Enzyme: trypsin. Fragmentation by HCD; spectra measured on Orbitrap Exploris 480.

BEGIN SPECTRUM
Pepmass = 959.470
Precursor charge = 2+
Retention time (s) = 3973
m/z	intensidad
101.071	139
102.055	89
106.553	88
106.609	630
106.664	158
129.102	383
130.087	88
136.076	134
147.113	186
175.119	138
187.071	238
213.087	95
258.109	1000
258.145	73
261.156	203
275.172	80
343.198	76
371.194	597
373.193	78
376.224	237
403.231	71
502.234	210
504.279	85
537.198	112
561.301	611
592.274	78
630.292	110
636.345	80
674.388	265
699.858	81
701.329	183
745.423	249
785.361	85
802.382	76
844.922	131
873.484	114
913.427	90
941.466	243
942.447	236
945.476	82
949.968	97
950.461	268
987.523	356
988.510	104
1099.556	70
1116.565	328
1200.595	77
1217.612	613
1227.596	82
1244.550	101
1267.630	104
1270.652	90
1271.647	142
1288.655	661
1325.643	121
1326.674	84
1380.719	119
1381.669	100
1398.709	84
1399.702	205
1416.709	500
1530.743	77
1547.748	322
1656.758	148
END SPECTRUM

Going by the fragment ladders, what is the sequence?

For precursor m/z 959.470 and charge 2+: neutral mass 1916.925 Da.

Reading from the C-terminal end, the y series starts at water plus a proton (19.018):
y1 147.113: +128.095 = K
y2 275.172: +128.059 = Q
y3 376.224: +101.052 = T
y4 504.279: +128.055 = Q
y5 561.301: +57.022 = G
y6 674.388: +113.087 = L/I
y7 745.423: +71.035 = A
y8 873.484: +128.061 = Q
y9 987.523: +114.039 = N
y10 1116.565: +129.042 = E
y11 1217.612: +101.047 = T
y12 1288.655: +71.043 = A
y13 1416.709: +128.054 = Q
y14 1547.748: +131.039 = M
Difference between MH+ and the last y ion: 370.18 = a stretch of undetermined residues

b ladder from the N-terminus, baseline proton = 1.007:
b 187.071: +186.064 = possibly W, or A + D, or E + G
b 258.109: +71.038 = A
b 371.194: +113.085 = L/I
b 502.234: +131.040 = M
b 630.292: +128.058 = Q
b 701.329: +71.037 = A
b 802.382: +101.053 = T
b 1244.550: +442.168 = a stretch of undetermined residues

Together the steps give [186.064 Da]ALMQATENQALGQTQK, with each open stretch written as its mass. Each L may be isoleucine.

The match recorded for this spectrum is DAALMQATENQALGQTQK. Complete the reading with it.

DA weighs 186.064, for the gap of 186.064.
Peptide mass: 1916.926 Da (calculated).

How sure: 0.99
Ion assignments: y1 (147.113), y2 (275.172), y3 (376.224), y4 (504.279), y5 (561.301), y6 (674.388), y7 (745.423), y8 (873.484), y9 (987.523), y10 (1116.565), y11 (1217.612), y12 (1288.655), y13 (1416.709), y14 (1547.748), b2 (187.071), b3 (258.109), b4 (371.194), b5 (502.234), b6 (630.292), b7 (701.329), b8 (802.382), b12 (1244.550), y1-H2O (129.102), y1-NH3 (130.087), y2-NH3 (258.145), y11-NH3 (1200.595), y12-H2O (1270.652), y13-H2O (1398.709), y13-H2O^2 (699.858), y14-NH3 (1530.743), b8-NH3 (785.361), a4 (343.198), precursor-H2O^2 (950.461), internal LMQ (373.193), immonium Q (101.071), immonium E (102.055)